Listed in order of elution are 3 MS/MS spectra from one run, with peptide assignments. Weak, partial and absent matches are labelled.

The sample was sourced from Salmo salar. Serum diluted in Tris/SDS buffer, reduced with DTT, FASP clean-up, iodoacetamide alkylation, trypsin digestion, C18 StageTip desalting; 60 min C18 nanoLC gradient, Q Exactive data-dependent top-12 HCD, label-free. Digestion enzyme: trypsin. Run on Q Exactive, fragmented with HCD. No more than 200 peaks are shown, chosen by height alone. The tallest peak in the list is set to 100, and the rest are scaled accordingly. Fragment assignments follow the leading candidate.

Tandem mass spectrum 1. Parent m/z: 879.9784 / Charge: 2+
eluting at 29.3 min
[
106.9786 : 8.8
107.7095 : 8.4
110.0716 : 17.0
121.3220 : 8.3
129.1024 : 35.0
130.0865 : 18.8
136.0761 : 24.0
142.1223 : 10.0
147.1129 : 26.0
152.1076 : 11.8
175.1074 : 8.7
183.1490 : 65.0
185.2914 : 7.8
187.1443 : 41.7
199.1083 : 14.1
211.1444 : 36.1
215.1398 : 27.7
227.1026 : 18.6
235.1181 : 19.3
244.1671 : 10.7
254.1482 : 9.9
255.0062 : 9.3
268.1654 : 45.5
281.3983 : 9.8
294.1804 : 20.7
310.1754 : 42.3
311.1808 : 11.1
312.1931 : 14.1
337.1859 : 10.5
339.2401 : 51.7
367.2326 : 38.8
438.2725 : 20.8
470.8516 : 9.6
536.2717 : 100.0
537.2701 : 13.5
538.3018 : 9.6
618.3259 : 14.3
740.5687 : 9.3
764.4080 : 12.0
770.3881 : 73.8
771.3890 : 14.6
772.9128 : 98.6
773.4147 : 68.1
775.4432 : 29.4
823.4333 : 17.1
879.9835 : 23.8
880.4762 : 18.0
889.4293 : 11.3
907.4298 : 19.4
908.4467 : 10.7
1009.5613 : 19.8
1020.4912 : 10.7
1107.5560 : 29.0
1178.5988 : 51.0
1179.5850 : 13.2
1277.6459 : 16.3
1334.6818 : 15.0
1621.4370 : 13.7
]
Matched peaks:
y1: 147.1129
y2: 310.1754
y4: 536.2717
y6: 770.3881
y7: 907.4298
y9: 1107.5560
y10: 1178.5988
y11: 1277.6459
y12: 1334.6818
y14 2+: 772.9128
y15 2+: 823.4333
b2: 215.1398
b3: 312.1931
y1-H2O: 129.1024
y1-NH3: 130.0865
y7-H2O: 889.4293
y14-NH3 2+: 764.4080
b3-H2O: 294.1804
a2: 187.1443
prec 2+: 879.9835
internal PL-CO: 183.1490
internal TP: 199.1083
internal PL: 211.1444
internal PE: 227.1026
internal HP: 235.1181
internal PLG: 268.1654
internal PLGV: 367.2326
internal PLGVA: 438.2725
imm. H: 110.0716
imm. Y: 136.0761
y2 M+1: 311.1808
y4 M+1: 537.2701
y6 M+1: 771.3890
y14 2+ M+1: 773.4147
Peptide candidates:
- LTPLGVASLHPHPEYK (confidence 99%)
Modifications: none
Explained intensity: 77%

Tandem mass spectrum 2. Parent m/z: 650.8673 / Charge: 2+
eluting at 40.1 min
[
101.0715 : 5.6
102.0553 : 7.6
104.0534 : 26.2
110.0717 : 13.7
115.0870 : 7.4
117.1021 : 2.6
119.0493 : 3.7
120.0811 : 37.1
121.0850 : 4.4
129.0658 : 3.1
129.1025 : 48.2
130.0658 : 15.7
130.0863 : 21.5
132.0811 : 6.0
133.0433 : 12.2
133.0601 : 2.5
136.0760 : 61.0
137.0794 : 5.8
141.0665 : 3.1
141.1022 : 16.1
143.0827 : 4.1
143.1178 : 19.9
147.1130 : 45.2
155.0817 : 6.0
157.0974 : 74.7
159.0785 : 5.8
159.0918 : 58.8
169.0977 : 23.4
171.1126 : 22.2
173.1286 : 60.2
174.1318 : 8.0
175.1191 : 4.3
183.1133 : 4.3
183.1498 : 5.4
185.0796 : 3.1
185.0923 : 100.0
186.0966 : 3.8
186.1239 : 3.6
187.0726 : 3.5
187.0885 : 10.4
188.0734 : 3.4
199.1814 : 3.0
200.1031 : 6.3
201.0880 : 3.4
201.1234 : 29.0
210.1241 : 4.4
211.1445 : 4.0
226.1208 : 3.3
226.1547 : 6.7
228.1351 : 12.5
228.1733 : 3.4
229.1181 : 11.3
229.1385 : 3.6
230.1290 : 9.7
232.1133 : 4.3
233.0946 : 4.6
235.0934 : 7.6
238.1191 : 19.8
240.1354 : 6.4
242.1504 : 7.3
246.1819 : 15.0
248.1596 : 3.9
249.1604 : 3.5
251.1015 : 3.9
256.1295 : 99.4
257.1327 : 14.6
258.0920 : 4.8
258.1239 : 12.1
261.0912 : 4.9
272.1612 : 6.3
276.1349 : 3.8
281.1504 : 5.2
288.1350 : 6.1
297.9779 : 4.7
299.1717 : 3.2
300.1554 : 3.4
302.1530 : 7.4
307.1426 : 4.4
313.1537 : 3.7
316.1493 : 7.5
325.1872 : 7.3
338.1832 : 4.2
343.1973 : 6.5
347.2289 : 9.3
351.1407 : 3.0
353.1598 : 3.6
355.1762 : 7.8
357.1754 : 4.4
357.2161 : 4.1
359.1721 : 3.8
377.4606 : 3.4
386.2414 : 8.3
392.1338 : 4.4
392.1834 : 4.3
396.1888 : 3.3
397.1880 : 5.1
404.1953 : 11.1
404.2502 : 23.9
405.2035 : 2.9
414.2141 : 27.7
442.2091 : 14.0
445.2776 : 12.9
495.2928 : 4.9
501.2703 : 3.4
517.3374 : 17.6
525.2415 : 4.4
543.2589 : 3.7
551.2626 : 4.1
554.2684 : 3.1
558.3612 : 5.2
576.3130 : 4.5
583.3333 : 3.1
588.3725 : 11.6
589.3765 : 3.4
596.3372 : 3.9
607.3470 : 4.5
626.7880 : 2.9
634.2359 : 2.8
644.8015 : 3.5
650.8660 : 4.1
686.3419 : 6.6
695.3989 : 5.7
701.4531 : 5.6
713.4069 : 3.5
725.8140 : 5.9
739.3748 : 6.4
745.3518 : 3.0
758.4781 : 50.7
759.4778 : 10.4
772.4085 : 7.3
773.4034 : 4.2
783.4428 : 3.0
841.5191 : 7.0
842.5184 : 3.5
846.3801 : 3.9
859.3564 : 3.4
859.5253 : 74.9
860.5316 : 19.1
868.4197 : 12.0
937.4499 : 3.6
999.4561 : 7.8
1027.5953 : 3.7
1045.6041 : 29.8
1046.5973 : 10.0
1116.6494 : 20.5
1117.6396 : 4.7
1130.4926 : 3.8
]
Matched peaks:
y1: 147.1130
y2: 246.1819
y3: 347.2289
y4: 404.2502
y5: 517.3374
y6: 588.3725
y7: 701.4531
y8: 758.4781
y9: 859.5253
y10: 1045.6041
y11: 1116.6494
y12 2+: 607.3470
b2: 185.0923
b3: 256.1295
b4: 442.2091
b5: 543.2589
y1-H2O: 129.1025
y1-NH3: 130.0863
y4-H2O: 386.2414
y9-H2O: 841.5191
y10-H2O: 1027.5953
b3-H2O: 238.1191
b5-H2O: 525.2415
a2: 157.0974
a3: 228.1351
a4: 414.2141
prec 2+: 650.8660
internal TG-H2O: 141.0665
internal PA-CO: 141.1022
internal GL-CO: 143.1178
internal TG: 159.0785
internal PA: 169.0977
internal GL: 171.1126
internal TV-CO: 173.1286
internal TV-H2O: 183.1133
internal TV: 201.1234
internal AW-CO: 230.1290
internal GLA: 242.1504
internal AW: 258.1239
internal TGL: 272.1612
internal WT: 288.1350
internal TGLA: 343.1973
internal PAW: 355.1762
internal AWT: 359.1721
imm. W: 159.0918
internal TV-CO M+1: 174.1318
b2 M+1: 186.0966
a3 M+1: 229.1385
b3 M+1: 257.1327
y6 M+1: 589.3765
y8 M+1: 759.4778
y9-H2O M+1: 842.5184
y9 M+1: 860.5316
Peptide candidates:
- SPAWTGLALGTVK (confidence 99%)
Modifications: none
Explained intensity: 65%

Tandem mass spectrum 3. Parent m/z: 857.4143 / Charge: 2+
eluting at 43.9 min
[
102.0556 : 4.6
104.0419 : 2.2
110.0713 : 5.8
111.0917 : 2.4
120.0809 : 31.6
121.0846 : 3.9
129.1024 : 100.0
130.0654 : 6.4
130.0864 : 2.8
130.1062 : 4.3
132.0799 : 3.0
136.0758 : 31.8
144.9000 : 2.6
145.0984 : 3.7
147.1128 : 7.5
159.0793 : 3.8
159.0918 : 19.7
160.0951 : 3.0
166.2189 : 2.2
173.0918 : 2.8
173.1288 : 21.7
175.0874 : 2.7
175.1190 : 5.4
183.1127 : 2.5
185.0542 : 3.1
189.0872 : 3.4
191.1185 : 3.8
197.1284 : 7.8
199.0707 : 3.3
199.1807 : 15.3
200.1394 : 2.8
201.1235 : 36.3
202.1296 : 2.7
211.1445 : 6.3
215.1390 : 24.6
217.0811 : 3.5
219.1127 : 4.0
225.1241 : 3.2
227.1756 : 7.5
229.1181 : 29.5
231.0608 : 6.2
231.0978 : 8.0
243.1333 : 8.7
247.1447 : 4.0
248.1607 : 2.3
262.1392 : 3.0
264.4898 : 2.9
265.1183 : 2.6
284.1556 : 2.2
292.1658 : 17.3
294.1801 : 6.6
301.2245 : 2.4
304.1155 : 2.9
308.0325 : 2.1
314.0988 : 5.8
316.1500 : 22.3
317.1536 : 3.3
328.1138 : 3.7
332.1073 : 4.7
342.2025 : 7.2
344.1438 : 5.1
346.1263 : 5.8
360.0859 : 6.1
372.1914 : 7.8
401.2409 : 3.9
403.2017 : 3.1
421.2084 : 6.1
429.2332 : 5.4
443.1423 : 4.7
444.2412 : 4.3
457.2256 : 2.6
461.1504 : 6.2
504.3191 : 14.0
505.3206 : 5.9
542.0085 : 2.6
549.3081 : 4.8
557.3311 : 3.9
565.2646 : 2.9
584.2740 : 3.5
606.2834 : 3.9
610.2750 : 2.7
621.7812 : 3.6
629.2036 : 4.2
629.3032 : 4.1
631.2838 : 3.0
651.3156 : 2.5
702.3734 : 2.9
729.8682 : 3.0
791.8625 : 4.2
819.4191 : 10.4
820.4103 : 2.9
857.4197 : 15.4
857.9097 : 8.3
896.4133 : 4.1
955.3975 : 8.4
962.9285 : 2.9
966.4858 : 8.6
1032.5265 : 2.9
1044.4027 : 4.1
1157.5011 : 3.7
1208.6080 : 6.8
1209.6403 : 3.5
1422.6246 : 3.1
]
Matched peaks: nothing assigned
Peptide candidates: no confident match